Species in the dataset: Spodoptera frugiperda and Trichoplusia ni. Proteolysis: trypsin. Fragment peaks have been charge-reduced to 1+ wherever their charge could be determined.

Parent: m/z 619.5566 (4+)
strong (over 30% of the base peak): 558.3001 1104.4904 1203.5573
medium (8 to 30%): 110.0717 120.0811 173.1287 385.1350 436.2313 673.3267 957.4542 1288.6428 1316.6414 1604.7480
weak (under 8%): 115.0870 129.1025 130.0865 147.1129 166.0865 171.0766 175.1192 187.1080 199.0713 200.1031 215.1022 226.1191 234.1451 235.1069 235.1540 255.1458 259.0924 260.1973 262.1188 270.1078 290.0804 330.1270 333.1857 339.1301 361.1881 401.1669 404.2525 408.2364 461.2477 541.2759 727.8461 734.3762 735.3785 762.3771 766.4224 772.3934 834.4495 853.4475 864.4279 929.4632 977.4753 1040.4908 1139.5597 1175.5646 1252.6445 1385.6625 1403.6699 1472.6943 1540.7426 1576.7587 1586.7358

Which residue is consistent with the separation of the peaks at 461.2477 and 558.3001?
They sit 97.0524 apart, and that matches proline (P) (residue mass 97.0528).

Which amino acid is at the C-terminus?
R, arginine.

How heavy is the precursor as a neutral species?
Take the m/z, subtract 1.00728, multiply what remains by 4, and you get 2474.197 Da.

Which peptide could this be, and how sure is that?
AQVHPETGHM(+15.99)VISSNVVDPQTGR
Probability correct: 99%

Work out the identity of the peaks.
{"175.1192": "y1 +R", "333.1857": "y3 +TG", "461.2477": "y4 +Q", "558.3001": "y5 +P", "673.3267": "y6 +D", "772.3934": "y7 +V", "200.1031": "b2 +AQ", "436.2313": "b4 +VH", "957.4542": "b9", "1104.4904": "b10 +M(+15.99)", "1203.5573": "b11 +V", "1316.6414": "b12 +I", "1403.6699": "b13 +S", "1604.7480": "b15 +SN", "541.2759": "y5-NH3", "853.4475": "y8-H2O", "1040.4908": "b10-CH4SO", "1139.5597": "b11-CH4SO", "1252.6445": "b12-CH4SO", "1385.6625": "b13-H2O", "1472.6943": "b14-H2O", "1540.7426": "b15-CH4SO", "1586.7358": "b15-H2O", "408.2364": "a4", "929.4632": "a9", "1175.5646": "a11", "1288.6428": "a12", "1576.7587": "a15", "187.1080": "internal-VD-CO", "215.1022": "internal-VD", "226.1191": "internal-PQ", "110.0717": "imm H"}

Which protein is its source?
Protein 4.1 homolog isoform X1 (LOC118277426, A0A9R0DGM8, Spodoptera frugiperda), residues 1878 to 1900; it is shared, with other genes numbering 1.

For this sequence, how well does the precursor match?
A theoretical m/z of 619.5566 puts the error at 0.0 ppm.